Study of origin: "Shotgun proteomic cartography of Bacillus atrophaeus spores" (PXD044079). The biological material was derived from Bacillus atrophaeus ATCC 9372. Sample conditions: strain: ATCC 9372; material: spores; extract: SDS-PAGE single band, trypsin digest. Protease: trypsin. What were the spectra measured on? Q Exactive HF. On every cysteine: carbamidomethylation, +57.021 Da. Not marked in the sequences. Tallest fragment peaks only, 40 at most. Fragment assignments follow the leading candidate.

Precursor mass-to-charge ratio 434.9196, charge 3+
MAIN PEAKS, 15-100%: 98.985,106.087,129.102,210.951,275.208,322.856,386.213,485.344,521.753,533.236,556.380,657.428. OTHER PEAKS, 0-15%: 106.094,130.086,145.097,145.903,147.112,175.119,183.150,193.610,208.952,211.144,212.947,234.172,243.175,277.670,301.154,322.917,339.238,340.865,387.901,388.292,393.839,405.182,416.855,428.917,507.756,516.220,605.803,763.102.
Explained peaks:
m/z 147.112: y(1)
m/z 275.208: y(2)
m/z 388.292: y(3)
m/z 485.344: y(4)
m/z 243.175: y(4)++
m/z 556.380: y(5)
m/z 657.428: y(6)
m/z 405.182: b(3)
m/z 533.236: b(4)
m/z 129.102: y(1)-H2O
m/z 130.086: y(1)-NH3
m/z 428.917: parent-H2O+++
m/z 339.238: int. PIK
Best hit: M[+15.9949]KEQITAPIKK 99%
Molecular formula: C57H103N15O17S
Calculated mass: 1301.7377 Da
Error: -0.6 ppm
Explained intensity: 37%
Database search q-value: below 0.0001
From protein: serine-type D-Ala-D-Ala carboxypeptidase (BATR1942_10020, A0ABM5LYH5)
Taxon: Bacillus atrophaeus